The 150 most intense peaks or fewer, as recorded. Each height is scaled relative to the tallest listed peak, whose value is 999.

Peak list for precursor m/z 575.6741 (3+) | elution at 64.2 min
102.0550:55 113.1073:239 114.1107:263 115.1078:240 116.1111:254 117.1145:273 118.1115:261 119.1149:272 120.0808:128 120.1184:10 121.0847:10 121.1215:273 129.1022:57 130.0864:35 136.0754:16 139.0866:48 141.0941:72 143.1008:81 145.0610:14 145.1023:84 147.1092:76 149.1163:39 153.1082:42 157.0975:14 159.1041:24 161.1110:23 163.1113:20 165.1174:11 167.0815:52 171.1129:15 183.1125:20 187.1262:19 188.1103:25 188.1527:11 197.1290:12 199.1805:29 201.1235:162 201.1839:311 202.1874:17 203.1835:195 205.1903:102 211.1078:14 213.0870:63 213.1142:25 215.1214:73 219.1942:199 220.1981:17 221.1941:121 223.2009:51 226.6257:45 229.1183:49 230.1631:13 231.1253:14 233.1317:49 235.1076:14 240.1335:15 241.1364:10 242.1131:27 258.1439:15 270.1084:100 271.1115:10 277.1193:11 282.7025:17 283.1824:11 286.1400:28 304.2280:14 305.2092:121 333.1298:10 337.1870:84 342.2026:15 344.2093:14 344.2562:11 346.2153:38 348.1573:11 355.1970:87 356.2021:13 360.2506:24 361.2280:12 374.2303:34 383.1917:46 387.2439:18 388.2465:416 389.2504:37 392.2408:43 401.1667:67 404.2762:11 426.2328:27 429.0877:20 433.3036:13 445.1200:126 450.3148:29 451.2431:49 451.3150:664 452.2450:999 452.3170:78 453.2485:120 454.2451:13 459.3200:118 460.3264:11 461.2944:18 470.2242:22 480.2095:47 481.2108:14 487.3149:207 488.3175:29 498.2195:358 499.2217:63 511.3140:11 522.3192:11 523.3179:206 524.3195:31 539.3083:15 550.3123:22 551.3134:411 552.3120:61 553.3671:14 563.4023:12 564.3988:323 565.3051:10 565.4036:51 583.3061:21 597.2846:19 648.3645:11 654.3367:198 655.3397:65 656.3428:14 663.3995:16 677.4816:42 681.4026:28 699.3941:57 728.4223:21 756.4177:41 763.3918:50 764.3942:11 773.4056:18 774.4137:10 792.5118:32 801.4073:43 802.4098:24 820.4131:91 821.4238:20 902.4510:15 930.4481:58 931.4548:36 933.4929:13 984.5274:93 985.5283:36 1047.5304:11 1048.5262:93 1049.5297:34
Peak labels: 451.32 = y1; 564.40 = y2; 282.70 = y2++; 677.48 = y3; 792.51 = y4; 392.24 = y8+++; 452.25 = b1; 551.31 = b2; 648.36 = b3; 763.39 = b4; 820.41 = b5; 933.49 = b6; 1048.53 = b7; 433.30 = y1-H2O; 388.25 = y4-NH3++; 487.31 = b2-CH4SO; 699.39 = b4-CH4SO; 756.42 = b5-CH4SO; 984.53 = b7-CH4SO; 523.32 = a2; 171.11 = GL internal; 197.13 = VP internal; 201.12 = LD-CO internal; 213.09 = PN[+0.9840] internal; 229.12 = LD internal; 270.11 = PN[+0.9840]G internal; 286.14 = N[+0.9840]GL internal; 342.20 = LDI internal; 383.19 = PN[+0.9840]GL internal; 401.17 = N[+0.9840]GLD internal; 498.22 = PN[+0.9840]GLD internal; 305.21 = whole tag; 113.11 = reporter ion; 114.11 = reporter ion; 115.11 = reporter ion; 116.11 = reporter ion; 117.11 = reporter ion; 118.11 = reporter ion; 119.11 = reporter ion; 120.12 = reporter ion; 121.12 = reporter ion; 271.11 = PN[+0.9840]G internal isotope; 452.32 = y1 isotope; 453.25 = b1 isotope; 454.25 = b1 2nd isotope; 488.32 = b2-CH4SO isotope; 499.22 = PN[+0.9840]GLD internal isotope; 524.32 = a2 isotope; 552.31 = b2 isotope; 565.40 = y2 isotope; 764.39 = b4 isotope; 821.42 = b5 isotope; 985.53 = b7-CH4SO isotope; 1049.53 = b7 isotope
Candidates:
#1 [+304.2054]-M[+15.9949]VPN[+0.9840]GLDILK[+304.2054] (0.95)
Chemical formula: C63[13C]14H133N17[15N]2O22S | Calculated mass: 1724.0004 Da | Precursor error: +0.1 ppm | Explained intensity: 66% | Cleavages seen: 9 of 9 | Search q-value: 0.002 | From protein: Glycogen debranching enzyme (Agl, A6HVA9) | Position in protein: 1167-1176 | Measured neutral mass: 1724.000 Da | Stretches of unproven order: none

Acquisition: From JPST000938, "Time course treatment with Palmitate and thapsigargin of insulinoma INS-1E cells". Source organism: Rattus rattus. Sample conditions: material: INS-1E insulinoma cells; strain: INS-1E. Peptides were produced with trypsin as the protease. MS/MS on LTQ Orbitrap Velos, fragmentation by HCD.